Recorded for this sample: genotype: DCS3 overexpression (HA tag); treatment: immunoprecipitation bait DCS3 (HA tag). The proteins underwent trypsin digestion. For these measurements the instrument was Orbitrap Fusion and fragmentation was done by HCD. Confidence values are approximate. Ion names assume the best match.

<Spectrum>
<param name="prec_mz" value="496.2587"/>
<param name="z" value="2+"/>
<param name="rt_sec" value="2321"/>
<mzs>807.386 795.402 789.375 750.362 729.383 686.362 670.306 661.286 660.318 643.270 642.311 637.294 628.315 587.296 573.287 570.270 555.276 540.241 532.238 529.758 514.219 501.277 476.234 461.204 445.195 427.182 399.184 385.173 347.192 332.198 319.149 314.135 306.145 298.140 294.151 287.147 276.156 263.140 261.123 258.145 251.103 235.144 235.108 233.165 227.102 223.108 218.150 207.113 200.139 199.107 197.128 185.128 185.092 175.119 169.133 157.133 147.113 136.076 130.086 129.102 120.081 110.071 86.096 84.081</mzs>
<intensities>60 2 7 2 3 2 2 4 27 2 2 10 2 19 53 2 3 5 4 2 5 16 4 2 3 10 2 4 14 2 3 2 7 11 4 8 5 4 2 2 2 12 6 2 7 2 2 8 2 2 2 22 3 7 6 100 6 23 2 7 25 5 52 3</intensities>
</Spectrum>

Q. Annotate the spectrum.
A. 157.133: a2 | 807.386: y7 | 573.287: y5 | 86.096: imm(L/I) | 660.318: y6 | 120.081: imm(F) | 185.128: b2 | 347.192: y3 | 298.140: PEA internal | 427.182: PEAE internal | 207.113: FS-CO internal | 287.147: y5 2+ | 227.102: PE internal | 789.375: y7-H2O | 129.102: y1-H2O | 235.108: FS internal | 147.113: y1 | 276.156: y2 | 385.173: SPEA internal | 476.234: y4 | 84.081: imm(K-NH3) | 555.276: y5-H2O | 185.092: SP internal | 258.145: y2-H2O | 642.311: y6-H2O | 199.107: PE-CO internal | 130.086: y1-NH3 | 314.135: SPE internal | 461.204: FSPE internal | 332.198: b3

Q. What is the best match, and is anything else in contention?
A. {"AIFSPEAEK": 0.99}

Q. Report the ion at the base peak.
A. m/z 157.133 is assigned as a2, that is, the first 2 residues (AI), charge 1+, minus CO.

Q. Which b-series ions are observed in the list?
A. b2 and b3.

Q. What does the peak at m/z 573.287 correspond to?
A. m/z 573.287 is y5: the last 5 residues (PEAEK), charge 1+.

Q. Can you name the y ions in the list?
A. y1, y2, y3, y4, y5, y6 and y7.